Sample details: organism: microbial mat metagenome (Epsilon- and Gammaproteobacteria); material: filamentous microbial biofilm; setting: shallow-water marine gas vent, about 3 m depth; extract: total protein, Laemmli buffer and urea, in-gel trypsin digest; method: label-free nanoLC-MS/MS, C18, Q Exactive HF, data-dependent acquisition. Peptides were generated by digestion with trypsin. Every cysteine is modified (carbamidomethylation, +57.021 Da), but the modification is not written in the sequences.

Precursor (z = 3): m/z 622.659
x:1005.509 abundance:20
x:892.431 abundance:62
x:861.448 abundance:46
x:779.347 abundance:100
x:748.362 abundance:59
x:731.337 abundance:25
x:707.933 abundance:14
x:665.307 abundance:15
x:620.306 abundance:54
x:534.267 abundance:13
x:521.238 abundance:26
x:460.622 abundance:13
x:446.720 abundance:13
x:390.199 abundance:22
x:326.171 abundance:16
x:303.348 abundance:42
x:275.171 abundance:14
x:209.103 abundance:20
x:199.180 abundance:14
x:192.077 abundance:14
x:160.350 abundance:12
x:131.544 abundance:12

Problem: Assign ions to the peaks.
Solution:
mz,ion
275.171,y3 +GAK
390.199,y4 +D
521.238,y5 +M
620.306,y6 +V
748.362,y7 +Q
861.448,y8 +L
209.103,b2 +AH
534.267,b5 +PDI
665.307,b6 +M
779.347,b7 +N
892.431,b8 +I
446.720,b8++
1005.509,b9 +L
731.337,y7-NH3
326.171,internal-PDI

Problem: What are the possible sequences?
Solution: {"AHPDIMNILLQVMDGAK": 0.99}

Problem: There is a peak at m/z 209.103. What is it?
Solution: At m/z 209.103: b2, corresponding to the first 2 residues (AH), charge 1+.

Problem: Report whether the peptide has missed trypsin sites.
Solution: No missed sites.

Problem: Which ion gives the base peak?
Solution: The peak at m/z 779.347 comes from b7, that is, the first 7 residues (AHPDIMN), charge 1+.

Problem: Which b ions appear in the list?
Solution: b2, b5, b6, b7, b8 and b9.